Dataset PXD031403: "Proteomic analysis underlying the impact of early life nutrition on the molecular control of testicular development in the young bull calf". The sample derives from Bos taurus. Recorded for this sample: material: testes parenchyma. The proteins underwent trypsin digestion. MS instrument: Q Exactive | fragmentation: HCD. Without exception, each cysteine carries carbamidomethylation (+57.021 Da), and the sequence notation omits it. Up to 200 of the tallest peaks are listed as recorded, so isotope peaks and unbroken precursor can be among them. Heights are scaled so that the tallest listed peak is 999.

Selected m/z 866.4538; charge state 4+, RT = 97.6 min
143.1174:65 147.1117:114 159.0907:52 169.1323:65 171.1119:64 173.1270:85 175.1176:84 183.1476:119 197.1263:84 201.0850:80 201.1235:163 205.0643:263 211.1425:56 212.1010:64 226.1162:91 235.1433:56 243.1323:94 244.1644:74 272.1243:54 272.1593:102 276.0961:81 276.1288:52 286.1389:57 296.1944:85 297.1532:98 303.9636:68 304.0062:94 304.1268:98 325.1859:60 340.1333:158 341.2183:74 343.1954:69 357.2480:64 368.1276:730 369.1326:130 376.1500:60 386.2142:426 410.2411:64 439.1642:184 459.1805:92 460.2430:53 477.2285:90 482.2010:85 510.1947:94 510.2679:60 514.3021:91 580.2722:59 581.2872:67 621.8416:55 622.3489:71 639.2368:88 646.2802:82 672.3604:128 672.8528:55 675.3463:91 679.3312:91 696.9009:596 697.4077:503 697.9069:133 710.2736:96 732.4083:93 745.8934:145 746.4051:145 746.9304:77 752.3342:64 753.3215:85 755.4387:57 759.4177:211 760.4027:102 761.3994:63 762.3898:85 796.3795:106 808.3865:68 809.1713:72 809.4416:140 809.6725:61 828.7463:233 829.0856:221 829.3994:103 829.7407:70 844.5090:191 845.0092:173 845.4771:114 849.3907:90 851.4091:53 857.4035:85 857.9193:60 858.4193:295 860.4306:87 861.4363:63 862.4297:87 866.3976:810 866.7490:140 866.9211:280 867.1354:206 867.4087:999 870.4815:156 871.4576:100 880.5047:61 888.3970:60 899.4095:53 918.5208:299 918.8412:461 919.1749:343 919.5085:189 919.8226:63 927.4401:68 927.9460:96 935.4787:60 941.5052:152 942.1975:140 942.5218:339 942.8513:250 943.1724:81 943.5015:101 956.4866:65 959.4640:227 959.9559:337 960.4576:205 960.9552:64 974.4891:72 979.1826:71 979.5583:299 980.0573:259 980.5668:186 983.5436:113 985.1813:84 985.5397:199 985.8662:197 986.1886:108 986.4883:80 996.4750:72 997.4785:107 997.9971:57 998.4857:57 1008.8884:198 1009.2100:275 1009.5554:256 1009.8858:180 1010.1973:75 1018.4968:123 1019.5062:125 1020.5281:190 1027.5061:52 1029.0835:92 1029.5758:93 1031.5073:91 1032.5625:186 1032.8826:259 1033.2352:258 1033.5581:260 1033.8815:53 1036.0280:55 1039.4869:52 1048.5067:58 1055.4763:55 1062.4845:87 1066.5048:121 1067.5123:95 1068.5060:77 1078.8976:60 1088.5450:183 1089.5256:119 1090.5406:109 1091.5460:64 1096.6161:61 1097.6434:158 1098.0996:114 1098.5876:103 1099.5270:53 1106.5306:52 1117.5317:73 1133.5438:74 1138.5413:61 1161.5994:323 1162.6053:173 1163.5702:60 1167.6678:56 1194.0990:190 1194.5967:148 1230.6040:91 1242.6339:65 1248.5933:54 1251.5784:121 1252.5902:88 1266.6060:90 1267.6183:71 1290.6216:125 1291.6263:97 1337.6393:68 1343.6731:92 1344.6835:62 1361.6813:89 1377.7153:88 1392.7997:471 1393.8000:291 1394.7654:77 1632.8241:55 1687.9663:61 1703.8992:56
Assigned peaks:
175.1176,y1
205.0643,b2
212.1010,int. PGG
272.1243,int. AAE
296.1944,int. PVV
297.1532,int. PQA
304.1268,b3-CH4SO
325.1859,int. VPQ
340.1333,a3
368.1276,b3
369.1326,b3 isotope
376.1500,int. PYD
386.2142,y4
410.2411,int. PQAL
439.1642,b4
510.1947,b5
514.3021,y5
639.2368,b6
646.2802,b7-CH4SO
696.9009,y13^2
697.4077,y13^2 isotope
697.9069,y13^2 2nd isotope
710.2736,b7
755.4387,y7
844.5090,y16^2
845.0092,y16^2 isotope
870.4815,y8
888.3970,b18^2
918.5208,y27^3
927.9460,b19-H2O^2
942.1975,y28^3
942.5218,y19-NH3^2
979.5583,y20^2
980.0573,y20^2 isotope
980.5668,y20^2 2nd isotope
983.5436,y9
985.1813,y29^3
1008.8884,y30^3
1029.0835,y21^2
1032.5625,y31^3
1097.6434,y22^2
1167.6678,y11
1392.7997,y13
1393.8000,y13 isotope
1687.9663,y16
Peptide: M[Oxidation]GYAAEAPYDAIHVGAAAPVVPQALIDQLKPGGR
Match confidence: 0.90
Formula: C155H244N42O46S; Theoretical neutral mass: 3461.7766 Da; Share of listed intensity explained: 31%; Bonds covered: 18 of 33; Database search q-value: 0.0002; Taxon: Bos taurus; Observed mass: 3461.786 Da; Order taken from the database: M1-G2, P8-I12, G15-A18, P19-V21, P22-Q23, A24-L25, Q28-L29, P31-G33